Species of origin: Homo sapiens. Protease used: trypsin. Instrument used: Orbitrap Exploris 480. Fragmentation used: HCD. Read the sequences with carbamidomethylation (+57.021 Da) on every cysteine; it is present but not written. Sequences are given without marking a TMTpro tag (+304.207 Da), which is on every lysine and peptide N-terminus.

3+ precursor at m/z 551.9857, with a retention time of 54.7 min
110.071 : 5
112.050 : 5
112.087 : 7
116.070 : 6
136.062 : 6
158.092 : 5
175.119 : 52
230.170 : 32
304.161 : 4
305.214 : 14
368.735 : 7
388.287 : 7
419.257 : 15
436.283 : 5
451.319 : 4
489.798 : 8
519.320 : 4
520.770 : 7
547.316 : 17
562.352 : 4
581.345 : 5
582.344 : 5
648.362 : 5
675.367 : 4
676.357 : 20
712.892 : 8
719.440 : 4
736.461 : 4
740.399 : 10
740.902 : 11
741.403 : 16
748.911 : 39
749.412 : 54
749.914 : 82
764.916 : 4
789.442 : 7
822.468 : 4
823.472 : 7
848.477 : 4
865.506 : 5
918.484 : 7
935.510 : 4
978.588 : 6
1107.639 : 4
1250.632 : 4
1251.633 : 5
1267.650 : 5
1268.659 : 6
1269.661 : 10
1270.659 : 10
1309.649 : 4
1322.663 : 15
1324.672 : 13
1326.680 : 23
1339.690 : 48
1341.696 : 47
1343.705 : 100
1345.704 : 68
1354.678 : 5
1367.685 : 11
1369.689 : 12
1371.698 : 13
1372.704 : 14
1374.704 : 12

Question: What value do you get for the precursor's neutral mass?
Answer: Neutral mass: 1652.935 Da; formula: (m/z − 1.00728) × 3.

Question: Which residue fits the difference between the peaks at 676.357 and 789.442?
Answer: Gap 113.085: leucine or isoleucine (L/I), residue mass 113.084.

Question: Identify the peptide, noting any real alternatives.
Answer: NQELEKER
Estimated probability: 99%

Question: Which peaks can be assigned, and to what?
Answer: 175.12 -> y1; 676.36 -> b3; 547.32 -> b2; 419.26 -> b1; 305.21 -> whole tag; 489.80 -> y5++; 918.48 -> b5; 112.09 -> Imm-R-NH3; 368.74 -> y3++; 789.44 -> b4; 978.59 -> y5; 648.36 -> a3; 158.09 -> y1-NH3; 865.51 -> y4; 736.46 -> y3; 848.48 -> y4-NH3; 304.16 -> y2; 719.44 -> y3-NH3; 1107.64 -> y6; 519.32 -> a2

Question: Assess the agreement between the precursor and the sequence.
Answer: With a calculated m/z of 551.9854, the error comes to +0.6 ppm.

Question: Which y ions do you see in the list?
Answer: y1, y2, y3, y4, y5 and y6.